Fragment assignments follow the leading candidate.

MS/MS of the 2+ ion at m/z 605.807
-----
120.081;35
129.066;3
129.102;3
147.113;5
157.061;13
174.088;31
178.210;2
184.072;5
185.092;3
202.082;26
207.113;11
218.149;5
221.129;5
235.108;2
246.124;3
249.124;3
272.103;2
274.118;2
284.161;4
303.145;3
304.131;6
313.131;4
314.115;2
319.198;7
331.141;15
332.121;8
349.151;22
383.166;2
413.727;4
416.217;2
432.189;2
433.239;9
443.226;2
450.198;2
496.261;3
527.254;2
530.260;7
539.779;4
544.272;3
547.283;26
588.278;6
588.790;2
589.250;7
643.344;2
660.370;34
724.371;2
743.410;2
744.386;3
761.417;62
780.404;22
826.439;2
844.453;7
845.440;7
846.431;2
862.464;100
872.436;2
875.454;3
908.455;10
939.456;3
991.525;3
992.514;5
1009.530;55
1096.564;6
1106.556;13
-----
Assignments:
| m/z | ion |
|---|---|
| 120.081 | imm. F |
| 129.102 | y1-H2O |
| 147.113 | y1 |
| 174.088 | a2 |
| 184.072 | b2-H2O |
| 202.082 | b2 |
| 207.113 | internal SF-CO |
| 218.149 | y2 |
| 221.129 | internal FT-CO |
| 235.108 | internal SF |
| 249.124 | internal FT |
| 319.198 | y3 |
| 331.141 | b3-H2O |
| 332.121 | b3-NH3 |
| 349.151 | b3 |
| 416.217 | y4-NH3 |
| 432.189 | b4-H2O |
| 433.239 | y4 |
| 443.226 | internal TLNN |
| 450.198 | b4 |
| 496.261 | y9-H2O^2+ |
| 530.260 | y5-NH3 |
| 539.779 | y10-H2O^2+ |
| 547.283 | y5 |
| 643.344 | y6-NH3 |
| 660.370 | y6 |
| 743.410 | y7-H2O |
| 744.386 | y7-NH3 |
| 761.417 | y7 |
| 844.453 | y8-H2O |
| 845.440 | y8-NH3 |
| 862.464 | y8 |
| 991.525 | y9-H2O |
| 992.514 | y9-NH3 |
| 1009.530 | y9 |
| 1096.564 | y10 |
Likeliest peptide: NSFTTLNNTAK (almost certain)
PTMs: none | Monoisotopic mass: 1209.5990 Da | Matched intensity: 80% | Bonds covered: 10 of 10 | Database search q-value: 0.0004

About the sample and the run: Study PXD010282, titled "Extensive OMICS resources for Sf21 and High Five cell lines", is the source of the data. The study covers Spodoptera frugiperda and Trichoplusia ni. Experimental condition: strain: High Five; material: cells; extract: tryptic peptides, high pH reversed-phase prefractionated; method: MaxQuant Andromeda peak list, HCD FTMS. Proteolytic enzyme: trypsin. Multiply charged fragments may be listed at their singly charged m/z, since the data were charge-deconvoluted.